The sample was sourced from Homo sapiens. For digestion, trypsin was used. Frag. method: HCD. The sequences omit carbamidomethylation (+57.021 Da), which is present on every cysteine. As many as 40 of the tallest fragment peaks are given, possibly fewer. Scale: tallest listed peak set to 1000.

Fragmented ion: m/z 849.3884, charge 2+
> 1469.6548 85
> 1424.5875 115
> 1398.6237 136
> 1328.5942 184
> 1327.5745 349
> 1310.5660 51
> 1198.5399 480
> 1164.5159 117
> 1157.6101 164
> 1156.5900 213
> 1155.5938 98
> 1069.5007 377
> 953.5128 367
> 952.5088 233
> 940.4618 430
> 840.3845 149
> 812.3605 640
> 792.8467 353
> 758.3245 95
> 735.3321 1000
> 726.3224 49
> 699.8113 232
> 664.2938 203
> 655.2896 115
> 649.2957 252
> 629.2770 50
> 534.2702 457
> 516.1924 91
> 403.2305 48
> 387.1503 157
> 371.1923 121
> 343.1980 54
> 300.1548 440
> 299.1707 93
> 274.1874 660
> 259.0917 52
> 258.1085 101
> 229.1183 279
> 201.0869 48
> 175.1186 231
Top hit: IDAAEEEKYDMEVR - high, 99%
Chemical formula: C71H112N18O28S
Theoretical neutral mass: 1696.7614 Da
Intensity explained: 85%
Measured neutral mass: 1696.762 Da
Residues whose order the peaks leave open: none
Matched peaks:
- y(1), 175.12
- int AE, 201.09
- b(2), 229.12
- int DAA, 258.11
- int EE, 259.09
- y(2), 274.19
- b(3), 300.15
- a(4), 343.20
- b(4), 371.19
- int DAAE, 387.15
- y(3), 403.23
- y(4), 534.27
- b(6), 629.28
- y(5), 649.30
- y(10)-H2O²⁺, 655.29
- y(10)²⁺, 664.29
- y(11)²⁺, 699.81
- y(12)-H2O²⁺, 726.32
- y(12)²⁺, 735.33
- b(7), 758.32
- y(13)²⁺, 792.85
- y(6), 812.36
- prec-H2O²⁺, 840.38
- y(7), 940.46
- y(8), 1069.50
- b(10), 1164.52
- y(9), 1198.54
- y(10)-NH3, 1310.57
- y(10), 1327.57
- y(11), 1398.62
- b(12), 1424.59
- y(12), 1469.65